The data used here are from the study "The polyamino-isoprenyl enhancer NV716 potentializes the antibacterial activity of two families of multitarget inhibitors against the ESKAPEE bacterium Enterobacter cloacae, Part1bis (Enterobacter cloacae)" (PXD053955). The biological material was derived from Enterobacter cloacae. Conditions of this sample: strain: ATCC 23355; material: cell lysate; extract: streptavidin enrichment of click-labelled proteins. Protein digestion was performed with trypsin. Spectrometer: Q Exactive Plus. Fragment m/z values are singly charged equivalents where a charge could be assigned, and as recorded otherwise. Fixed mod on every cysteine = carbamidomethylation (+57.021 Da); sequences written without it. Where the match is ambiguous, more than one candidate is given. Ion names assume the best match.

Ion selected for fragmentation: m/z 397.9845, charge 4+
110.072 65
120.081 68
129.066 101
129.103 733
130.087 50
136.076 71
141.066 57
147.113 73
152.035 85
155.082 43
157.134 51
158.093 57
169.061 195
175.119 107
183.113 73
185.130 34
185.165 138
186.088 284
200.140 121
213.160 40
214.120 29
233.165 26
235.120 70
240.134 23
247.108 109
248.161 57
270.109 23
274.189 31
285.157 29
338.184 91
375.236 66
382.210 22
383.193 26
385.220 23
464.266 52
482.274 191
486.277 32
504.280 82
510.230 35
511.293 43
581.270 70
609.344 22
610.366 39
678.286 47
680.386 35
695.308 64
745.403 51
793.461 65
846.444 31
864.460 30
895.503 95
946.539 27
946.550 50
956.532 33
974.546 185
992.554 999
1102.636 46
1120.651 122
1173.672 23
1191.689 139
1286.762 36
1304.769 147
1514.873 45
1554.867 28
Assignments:
110.072: imm. H
129.103: y_1-H2O
130.087: y_1-NH3
147.113: y_1
155.082: internal PG
157.134: internal LA-CO
158.093: a_2
169.061: b_2-NH3
185.130: internal LA
185.165: internal VL-CO
186.088: b_2
200.140: internal AK
213.160: internal VL
235.120: internal PH
248.161: y_2
270.109: internal PGS(fo)
285.157: b_3
383.193: internal PGS(fo)I
385.220: y_3
464.266: y_4-H2O
482.274: y_4
511.293: internal PGS(fo)IK
610.366: y_5
895.503: y_8
974.546: y_9-H2O
992.554: y_9
1102.636: y_10-H2O
1120.651: y_10
1173.672: y_11-H2O
1191.689: y_11
1286.762: y_12-H2O
1304.769: y_12
1514.873: y_14-NH3
Matches:
1. GQVLAKPGS(fo)IKPHTK (confidence 0.85)
Modifications: formylation on S9 | Elemental formula: C71H121N21O20 | Precursor mass error: -0.5 ppm | Neutral mass: 1587.909 Da | Residues whose order the peaks leave open: G1-Q2, G8-I10